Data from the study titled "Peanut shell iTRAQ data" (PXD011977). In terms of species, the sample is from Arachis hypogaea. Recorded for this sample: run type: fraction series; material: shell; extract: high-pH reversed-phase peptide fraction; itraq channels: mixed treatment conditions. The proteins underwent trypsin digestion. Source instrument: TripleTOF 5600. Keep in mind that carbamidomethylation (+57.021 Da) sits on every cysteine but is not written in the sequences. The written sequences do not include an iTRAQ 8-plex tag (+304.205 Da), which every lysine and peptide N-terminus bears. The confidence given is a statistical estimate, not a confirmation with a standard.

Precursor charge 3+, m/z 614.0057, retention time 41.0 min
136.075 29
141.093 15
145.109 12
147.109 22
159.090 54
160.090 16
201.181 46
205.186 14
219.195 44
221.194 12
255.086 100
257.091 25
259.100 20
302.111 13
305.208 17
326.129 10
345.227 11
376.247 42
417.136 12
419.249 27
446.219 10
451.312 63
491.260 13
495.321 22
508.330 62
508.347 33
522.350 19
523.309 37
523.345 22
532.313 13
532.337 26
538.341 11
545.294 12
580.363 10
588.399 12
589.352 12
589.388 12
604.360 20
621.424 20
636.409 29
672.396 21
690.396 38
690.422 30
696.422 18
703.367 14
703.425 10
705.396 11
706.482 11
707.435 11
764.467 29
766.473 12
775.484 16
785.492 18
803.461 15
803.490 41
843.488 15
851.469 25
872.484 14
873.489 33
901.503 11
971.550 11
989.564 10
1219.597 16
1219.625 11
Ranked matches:
#1 NLGTLWDDLGK	0.99
Precursor error: -21.7 ppm | Matched intensity: 30% | Backbone bonds with an ion: 9 of 10 | Precursor neutral mass: 1838.995 Da | Residues whose order the peaks leave open: none
Labelled peaks:
| m/z | ion |
|---|---|
| 451.312 | y(1) |
| 508.347 | y(2) |
| 621.424 | y(3) |
| 851.469 | y(5) |
| 419.249 | b(1) |
| 532.337 | b(2) |
| 589.352 | b(3) |
| 690.396 | b(4) |
| 803.490 | b(5) |
| 989.564 | b(6) |
| 1219.625 | b(8) |
| 672.396 | b(4)-18 |
| 785.492 | b(5)-18 |
| 971.550 | b(6)-18 |
| 417.136 | internal-WDD |
| 159.090 | immonium W |
| 305.208 | intact tag |